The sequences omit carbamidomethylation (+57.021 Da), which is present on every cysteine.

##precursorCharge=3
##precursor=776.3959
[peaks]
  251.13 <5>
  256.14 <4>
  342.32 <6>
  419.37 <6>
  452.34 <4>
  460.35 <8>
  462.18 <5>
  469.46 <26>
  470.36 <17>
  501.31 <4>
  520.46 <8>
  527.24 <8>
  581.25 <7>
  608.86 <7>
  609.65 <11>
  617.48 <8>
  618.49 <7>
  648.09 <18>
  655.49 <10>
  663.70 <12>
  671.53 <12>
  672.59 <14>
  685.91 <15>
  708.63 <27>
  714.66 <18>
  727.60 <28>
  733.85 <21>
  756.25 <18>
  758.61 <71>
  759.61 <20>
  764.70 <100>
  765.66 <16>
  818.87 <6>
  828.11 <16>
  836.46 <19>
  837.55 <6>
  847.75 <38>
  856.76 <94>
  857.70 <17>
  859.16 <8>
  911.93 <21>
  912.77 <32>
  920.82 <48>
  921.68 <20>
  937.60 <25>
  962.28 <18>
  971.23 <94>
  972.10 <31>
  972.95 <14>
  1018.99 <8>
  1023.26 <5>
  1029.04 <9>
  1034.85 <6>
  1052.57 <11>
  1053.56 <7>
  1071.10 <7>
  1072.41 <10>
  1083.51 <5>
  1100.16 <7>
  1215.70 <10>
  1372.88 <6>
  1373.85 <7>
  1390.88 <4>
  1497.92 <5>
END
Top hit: EGSITQGTPLKYDTGASTTGSKK
How sure: secure
Intensity explained: 49%
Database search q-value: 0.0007
Peak identities:
- 419.37: y4
- 520.46: y5
- 836.46: y9
- 937.60: y10
- 469.46: y10(2+)
- 1052.57: y11
- 1215.70: y12
- 672.59: y13(2+)
- 828.11: y16(2+)
- 856.76: y17(2+)
- 920.82: y18(2+)
- 971.23: y19(2+)
- 648.09: y19(3+)
- 1071.10: y21(2+)
- 714.66: y21(3+)
- 733.85: y22(3+)
- 1390.88: b13
- 663.70: y13-H2O(2+)
- 847.75: y17-H2O(2+)
- 962.28: y19-H2O(2+)
- 256.14: b3-H2O
- 655.49: b7-H2O
- 1372.88: b13-H2O
- 708.63: y7 or y21-H2O(3+)
- 837.55: y9 isotope
- 1053.56: y11 isotope

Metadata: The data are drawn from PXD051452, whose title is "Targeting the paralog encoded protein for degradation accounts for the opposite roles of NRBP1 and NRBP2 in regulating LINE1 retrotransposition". Sample source (organism): Homo sapiens. Digest: trypsin. Fragment m/z values are accurate only to about 0.5.